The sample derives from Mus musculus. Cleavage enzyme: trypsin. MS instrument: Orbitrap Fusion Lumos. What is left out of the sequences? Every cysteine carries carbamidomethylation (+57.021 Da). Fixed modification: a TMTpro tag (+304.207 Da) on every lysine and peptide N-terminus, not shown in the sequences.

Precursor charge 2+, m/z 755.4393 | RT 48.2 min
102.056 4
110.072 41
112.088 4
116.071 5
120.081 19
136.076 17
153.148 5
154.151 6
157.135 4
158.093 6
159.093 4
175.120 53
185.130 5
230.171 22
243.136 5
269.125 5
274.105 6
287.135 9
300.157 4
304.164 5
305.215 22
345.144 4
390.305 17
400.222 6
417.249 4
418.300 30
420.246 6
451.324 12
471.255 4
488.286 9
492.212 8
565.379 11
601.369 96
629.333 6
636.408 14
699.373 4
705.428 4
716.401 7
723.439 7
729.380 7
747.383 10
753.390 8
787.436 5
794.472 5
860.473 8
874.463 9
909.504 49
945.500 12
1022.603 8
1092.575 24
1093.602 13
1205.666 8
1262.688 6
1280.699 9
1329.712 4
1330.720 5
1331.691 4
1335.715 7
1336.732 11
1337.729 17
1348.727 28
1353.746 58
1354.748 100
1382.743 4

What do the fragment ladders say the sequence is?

Precursor m/z = 755.4393, charge = 2+, neutral mass = 1508.864 Da.

y ions, from the C-terminus, starting at water plus a proton (19.018):
y1 175.120: +156.102 = R
y2 304.164: +129.044 = E
y3 417.249: +113.085 = L/I
y4 488.286: +71.037 = A
y5 601.369: +113.083 = L/I
y6 716.401: +115.032 = D
y7 787.436: +71.035 = A
y8 874.463: +87.027 = S
y9 945.500: +71.037 = A
y10 1092.575: +147.075 = F
From the final y ion to the full peptide (MH+): 417.30 = L/I with the terminal +304.21

Reading from the N-terminal end, the b series starts at a proton (1.007):
b1 418.300: +417.293 = L/I with the terminal +304.21
b3 636.408: +218.108 = perhaps A + F (order unknown)
b4 723.439: +87.031 = S
b5 794.472: +71.033 = A
b6 909.504: +115.032 = D
b7 1022.603: +113.099 = L/I

LFASADIALER, calculated mass 1508.852 Da, is the peptide that was matched. These steps cannot tell L from I.

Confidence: 0.99
Fragment ions:
ion	m/z
imm(E)	102.06
imm(R-NH3)	112.09
imm(F)	120.08
int IA-CO	157.14
y_1-NH3	158.09
y_1	175.12
int IA	185.13
int LE	243.14
int SAD	274.11
y_2-NH3	287.14
int ADI	300.16
y_2	304.16
cleaved tag	305.22
int ASAD	345.14
a_1	390.31
y_3-NH3	400.22
y_3	417.25
b_1	418.30
y_4-NH3	471.26
y_4	488.29
y_5	601.37
b_3	636.41
y_6-NH3	699.37
b_4-H2O	705.43
y_6	716.40
b_4	723.44
y_7	787.44
b_5	794.47
y_8	874.46
b_6	909.50
y_9	945.50
b_7	1022.60
y_10	1092.58